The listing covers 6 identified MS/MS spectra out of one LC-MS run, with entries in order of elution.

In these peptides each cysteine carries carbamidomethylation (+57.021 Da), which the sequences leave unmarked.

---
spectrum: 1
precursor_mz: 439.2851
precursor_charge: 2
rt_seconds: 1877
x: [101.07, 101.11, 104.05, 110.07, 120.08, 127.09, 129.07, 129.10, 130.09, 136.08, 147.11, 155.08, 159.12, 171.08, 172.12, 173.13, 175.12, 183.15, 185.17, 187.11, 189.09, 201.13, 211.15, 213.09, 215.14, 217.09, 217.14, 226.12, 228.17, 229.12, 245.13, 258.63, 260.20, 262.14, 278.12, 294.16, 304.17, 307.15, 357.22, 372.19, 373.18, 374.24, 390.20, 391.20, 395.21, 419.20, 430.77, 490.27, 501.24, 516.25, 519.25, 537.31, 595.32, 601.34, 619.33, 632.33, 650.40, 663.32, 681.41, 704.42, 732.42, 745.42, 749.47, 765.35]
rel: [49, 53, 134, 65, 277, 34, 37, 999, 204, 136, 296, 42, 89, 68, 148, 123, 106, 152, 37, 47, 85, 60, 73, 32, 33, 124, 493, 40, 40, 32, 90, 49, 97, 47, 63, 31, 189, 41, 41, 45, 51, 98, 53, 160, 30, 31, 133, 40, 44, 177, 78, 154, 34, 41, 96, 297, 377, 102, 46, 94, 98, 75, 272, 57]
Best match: KVIYNLK
Estimated confidence: 0.99
Share of listed intensity explained: 43%
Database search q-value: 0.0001
Stretches of unproven order: none
What each peak is: 129.10 y1-H2O | 650.40 y5 | 147.11 y1 | 749.47 y6 | 130.09 y1-NH3 | 391.20 int(IYN) | 537.31 y4 | 136.08 imm Y | 430.77 prec-NH3(2+) | 374.24 y3 | 260.20 y2 | 211.15 b2-NH3 | 101.11 a1 | 357.22 y3-NH3 | 490.27 int(VIYN) | 228.17 b2
Probable co-eluting peptide: MIIEQDK (2+), giving 245.13 b2 | 262.14 y2 | 390.20 y3 | 519.25 y4 | 632.33 y5 | 745.42 y6

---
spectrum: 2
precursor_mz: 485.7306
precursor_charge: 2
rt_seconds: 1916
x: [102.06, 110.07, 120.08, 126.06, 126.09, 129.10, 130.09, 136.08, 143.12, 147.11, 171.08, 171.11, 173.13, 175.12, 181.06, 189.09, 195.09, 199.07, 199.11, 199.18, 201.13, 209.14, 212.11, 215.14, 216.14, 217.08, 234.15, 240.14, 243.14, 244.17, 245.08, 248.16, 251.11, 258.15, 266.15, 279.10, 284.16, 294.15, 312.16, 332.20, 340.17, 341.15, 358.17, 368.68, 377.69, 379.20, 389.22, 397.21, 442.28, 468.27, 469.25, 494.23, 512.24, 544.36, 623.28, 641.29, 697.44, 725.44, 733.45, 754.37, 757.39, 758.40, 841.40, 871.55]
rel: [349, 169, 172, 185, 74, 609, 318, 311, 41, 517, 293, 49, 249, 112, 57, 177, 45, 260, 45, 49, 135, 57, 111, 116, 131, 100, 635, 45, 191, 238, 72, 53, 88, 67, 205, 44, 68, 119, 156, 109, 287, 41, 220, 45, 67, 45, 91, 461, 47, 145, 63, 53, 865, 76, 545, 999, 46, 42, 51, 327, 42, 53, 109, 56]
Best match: ESLEDYSK
Estimated confidence: 0.99
Share of listed intensity explained: 69%
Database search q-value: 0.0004
Protein's organism: Carnobacterium maltaromaticum
Stretches of unproven order: none
What each peak is: 641.29 y5 | 512.24 y4 | 234.15 y2 | 129.10 y1-H2O | 623.28 y5-H2O | 147.11 y1 | 397.21 y3 | 102.06 a1 | 754.37 y6 | 130.09 y1-NH3 | 136.08 imm Y | 199.07 b2-H2O | 173.13 int(SL-CO) | 243.14 int(LE) | 189.09 a2 | 312.16 b3-H2O | 201.13 int(SL) | 216.14 y2-H2O | 215.14 int(LE-CO) | 841.40 y7 | 217.08 b2 | 251.11 int(YS) | 245.08 int(ED) | 377.69 y6(2+) | 494.23 y4-H2O | 368.68 y6-H2O(2+) | 379.20 y3-H2O | 279.10 int(DY)

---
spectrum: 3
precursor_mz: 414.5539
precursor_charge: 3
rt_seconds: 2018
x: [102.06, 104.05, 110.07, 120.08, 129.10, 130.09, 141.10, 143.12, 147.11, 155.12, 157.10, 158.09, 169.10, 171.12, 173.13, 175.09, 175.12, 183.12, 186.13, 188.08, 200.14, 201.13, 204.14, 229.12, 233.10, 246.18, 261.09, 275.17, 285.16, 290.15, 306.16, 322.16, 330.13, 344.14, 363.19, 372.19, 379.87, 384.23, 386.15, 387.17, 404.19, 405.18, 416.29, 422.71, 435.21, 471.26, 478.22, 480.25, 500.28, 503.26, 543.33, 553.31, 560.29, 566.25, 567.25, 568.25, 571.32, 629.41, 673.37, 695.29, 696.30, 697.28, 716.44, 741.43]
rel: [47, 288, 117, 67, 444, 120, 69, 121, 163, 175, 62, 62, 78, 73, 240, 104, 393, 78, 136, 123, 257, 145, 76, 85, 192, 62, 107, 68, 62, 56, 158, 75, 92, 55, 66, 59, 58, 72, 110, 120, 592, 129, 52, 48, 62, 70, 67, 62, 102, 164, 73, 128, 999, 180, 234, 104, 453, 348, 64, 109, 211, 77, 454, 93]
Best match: NIGIM[Oxidation]AHVDAGK
Estimated confidence: 0.90
Share of listed intensity explained: 19%
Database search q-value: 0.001
Stretches of unproven order: N1-G3, M5-D9
What each peak is: 129.10 y1-H2O | 104.05 imm M | 200.14 a2 | 147.11 y1 | 186.13 y2-H2O | 130.09 y1-NH3 | 110.07 imm H | 204.14 y2 | 471.26 y5-H2O | 275.17 y3 | 285.16 b3 | 372.19 y4-H2O | 422.71 y8(2+)

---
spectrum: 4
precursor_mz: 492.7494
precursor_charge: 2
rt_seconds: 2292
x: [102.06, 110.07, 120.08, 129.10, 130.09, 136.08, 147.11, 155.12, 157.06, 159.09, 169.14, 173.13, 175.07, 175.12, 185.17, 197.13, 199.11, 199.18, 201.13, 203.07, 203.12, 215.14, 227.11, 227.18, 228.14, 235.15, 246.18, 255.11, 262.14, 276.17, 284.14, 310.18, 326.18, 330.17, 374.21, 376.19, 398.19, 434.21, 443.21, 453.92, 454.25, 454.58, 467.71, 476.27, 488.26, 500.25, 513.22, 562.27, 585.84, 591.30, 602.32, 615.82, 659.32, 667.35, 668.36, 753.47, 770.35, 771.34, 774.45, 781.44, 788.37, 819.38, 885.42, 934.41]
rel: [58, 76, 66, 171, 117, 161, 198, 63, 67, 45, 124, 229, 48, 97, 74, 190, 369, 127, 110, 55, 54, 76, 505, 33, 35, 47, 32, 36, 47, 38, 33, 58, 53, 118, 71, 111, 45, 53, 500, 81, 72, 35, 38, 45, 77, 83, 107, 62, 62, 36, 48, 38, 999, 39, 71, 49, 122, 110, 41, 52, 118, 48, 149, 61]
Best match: VPEPWNDK
Estimated confidence: 0.99
Share of listed intensity explained: 63%
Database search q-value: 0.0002
Protein's organism: Carnobacterium maltaromaticum
Stretches of unproven order: none
What each peak is: 659.32 y5 | 227.11 int(PE) | 443.21 y7(2+) | 199.11 int(PE-CO) | 147.11 y1 | 197.13 b2 | 129.10 y1-H2O | 885.42 y7 | 169.14 a2 | 770.35 y6-H2O | 788.37 y6 | 330.17 y5(2+) | 130.09 y1-NH3 | 376.19 y3 | 771.34 y6-NH3 | 513.22 int(PWND) | 562.27 y4 | 102.06 imm E | 326.18 b3 | 434.21 y7-H2O(2+) | 262.14 y2 | 159.09 imm W | 398.19 int(PWN) | 591.30 b5-H2O

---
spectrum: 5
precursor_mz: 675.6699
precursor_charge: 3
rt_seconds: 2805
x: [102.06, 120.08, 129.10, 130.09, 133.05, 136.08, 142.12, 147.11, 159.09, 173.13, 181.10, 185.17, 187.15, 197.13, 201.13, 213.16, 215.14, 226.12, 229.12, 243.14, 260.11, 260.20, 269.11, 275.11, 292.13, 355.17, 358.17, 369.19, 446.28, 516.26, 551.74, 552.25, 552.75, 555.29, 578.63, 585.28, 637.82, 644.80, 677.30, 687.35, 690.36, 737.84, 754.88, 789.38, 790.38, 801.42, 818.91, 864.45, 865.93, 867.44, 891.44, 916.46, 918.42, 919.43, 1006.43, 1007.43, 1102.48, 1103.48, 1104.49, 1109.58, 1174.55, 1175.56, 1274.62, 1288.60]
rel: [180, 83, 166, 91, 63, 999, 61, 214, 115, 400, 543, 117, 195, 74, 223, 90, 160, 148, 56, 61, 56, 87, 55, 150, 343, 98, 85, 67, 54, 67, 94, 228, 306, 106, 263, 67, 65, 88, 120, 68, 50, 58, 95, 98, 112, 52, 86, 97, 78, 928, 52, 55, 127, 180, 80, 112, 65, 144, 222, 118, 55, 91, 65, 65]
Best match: YQPQEVEAGRYEEWLK
Estimated confidence: 0.99
Share of listed intensity explained: 42%
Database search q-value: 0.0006
Protein's organism: Carnobacterium maltaromaticum
Stretches of unproven order: Y1-Q2, V6-R10, Y11-E13
What each peak is: 136.08 imm Y | 867.44 y6 | 292.13 b2 | 578.63 y14(3+) | 147.11 y1 | 102.06 imm E | 129.10 y1-H2O | 275.11 b2-NH3 | 159.09 imm W | 355.17 int(PQE) | 754.88 y12(2+) | 130.09 y1-NH3 | 260.20 y2 | 818.91 y13(2+) | 358.17 int(EVE) | 687.35 y5-NH3 | 446.28 y3 | 690.36 y11(2+)

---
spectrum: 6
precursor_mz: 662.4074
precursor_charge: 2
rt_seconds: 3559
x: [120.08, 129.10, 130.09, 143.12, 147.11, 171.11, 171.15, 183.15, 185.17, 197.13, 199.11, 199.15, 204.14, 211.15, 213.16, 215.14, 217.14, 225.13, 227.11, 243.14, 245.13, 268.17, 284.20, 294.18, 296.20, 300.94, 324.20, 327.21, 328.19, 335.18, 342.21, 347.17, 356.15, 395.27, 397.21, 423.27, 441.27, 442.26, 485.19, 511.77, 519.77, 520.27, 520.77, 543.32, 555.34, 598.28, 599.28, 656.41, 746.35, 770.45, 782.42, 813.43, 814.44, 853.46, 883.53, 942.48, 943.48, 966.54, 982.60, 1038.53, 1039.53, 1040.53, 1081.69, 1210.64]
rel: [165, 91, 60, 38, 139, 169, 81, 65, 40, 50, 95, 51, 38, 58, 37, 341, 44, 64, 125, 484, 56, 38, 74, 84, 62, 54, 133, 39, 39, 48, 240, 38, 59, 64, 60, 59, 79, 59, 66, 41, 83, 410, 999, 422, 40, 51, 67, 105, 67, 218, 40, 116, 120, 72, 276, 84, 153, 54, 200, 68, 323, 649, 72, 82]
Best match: ELVVLNLPGLEK
Estimated confidence: 0.99
Share of listed intensity explained: 35%
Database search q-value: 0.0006
Protein's organism: Carnobacterium maltaromaticum
Stretches of unproven order: E1-L2, P8-E11
What each peak is: 243.14 b2 | 543.32 y5 | 215.14 a2 | 883.53 y8 | 342.21 b3 | 770.45 y7 | 982.60 y9 | 147.11 y1 | 324.20 b3-H2O | 656.41 y6 | 129.10 y1-H2O | 225.13 b2-H2O | 397.21 int(PGLE) | 130.09 y1-NH3 | 423.27 b4-H2O | 327.21 int(VLN) | 268.17 int(LPG)

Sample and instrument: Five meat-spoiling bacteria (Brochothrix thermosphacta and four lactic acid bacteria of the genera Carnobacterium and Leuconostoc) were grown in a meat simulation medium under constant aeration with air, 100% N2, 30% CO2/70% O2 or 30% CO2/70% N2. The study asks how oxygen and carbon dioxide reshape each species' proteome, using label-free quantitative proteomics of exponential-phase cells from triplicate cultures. The sample: material: bacterial cells; medium: meat simulation medium; time: exponential growth phase. The protease here was trypsin. Acquired on Q Exactive HF-X with HCD.